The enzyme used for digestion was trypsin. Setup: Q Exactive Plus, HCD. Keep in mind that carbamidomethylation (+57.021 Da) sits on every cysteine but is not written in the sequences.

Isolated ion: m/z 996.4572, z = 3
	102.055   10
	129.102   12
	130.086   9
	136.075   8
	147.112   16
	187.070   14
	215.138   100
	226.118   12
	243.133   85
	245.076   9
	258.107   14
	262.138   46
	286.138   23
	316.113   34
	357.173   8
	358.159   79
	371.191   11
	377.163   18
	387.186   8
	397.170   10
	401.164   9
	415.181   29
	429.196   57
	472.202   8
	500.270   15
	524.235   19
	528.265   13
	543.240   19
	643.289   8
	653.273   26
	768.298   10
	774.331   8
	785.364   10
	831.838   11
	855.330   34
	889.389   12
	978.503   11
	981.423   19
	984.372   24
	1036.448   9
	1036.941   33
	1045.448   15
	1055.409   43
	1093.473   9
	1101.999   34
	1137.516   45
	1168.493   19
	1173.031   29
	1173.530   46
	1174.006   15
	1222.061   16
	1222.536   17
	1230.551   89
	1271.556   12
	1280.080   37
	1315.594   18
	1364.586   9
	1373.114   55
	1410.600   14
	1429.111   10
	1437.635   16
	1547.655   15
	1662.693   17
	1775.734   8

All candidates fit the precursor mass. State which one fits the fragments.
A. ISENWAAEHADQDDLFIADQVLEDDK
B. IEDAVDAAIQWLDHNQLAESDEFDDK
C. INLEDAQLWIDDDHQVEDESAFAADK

Answer: B
The number of matched b and y ions is 4 for A, 31 for B and 3 for C.

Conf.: confident, 99%
Ion assignments: 102.055: immonium E, 129.102: y1-H2O, 130.086: y1-NH3, 147.112: y1, 187.070: internal DA, 215.138: a2, 243.133: b2, 245.076: internal ED, 258.107: internal DAA, 262.138: y2, 286.138: internal DAV, 316.113: internal EDA, 357.173: internal AVDA, 358.159: b3, 371.191: internal DAAI, 377.163: y3, 401.164: internal DAVD, 415.181: internal EDAV, 429.196: b4, 500.270: a5, 524.235: y4, 528.265: b5, 643.289: b6, 653.273: y5, 768.298: y6, 774.331: y13(2+), 785.364: b8, 831.838: y14(2+), 855.330: y7, 981.423: y16(2+), 984.372: y8, 1036.448: y17-H2O(2+), 1036.941: y17-NH3(2+), 1045.448: y17(2+), 1055.409: y9, 1093.473: y18-NH3(2+), 1101.999: y18(2+), 1137.516: y19(2+), 1168.493: y10, 1173.031: y20(2+), 1173.530: y20(2+) M+1, 1230.551: y21(2+), 1271.556: y22-NH3(2+), 1280.080: y22(2+), 1315.594: y23(2+), 1364.586: y24-NH3(2+), 1373.114: y24(2+), 1410.600: y12, 1429.111: y25-NH3(2+), 1437.635: y25(2+), 1547.655: y13, 1662.693: y14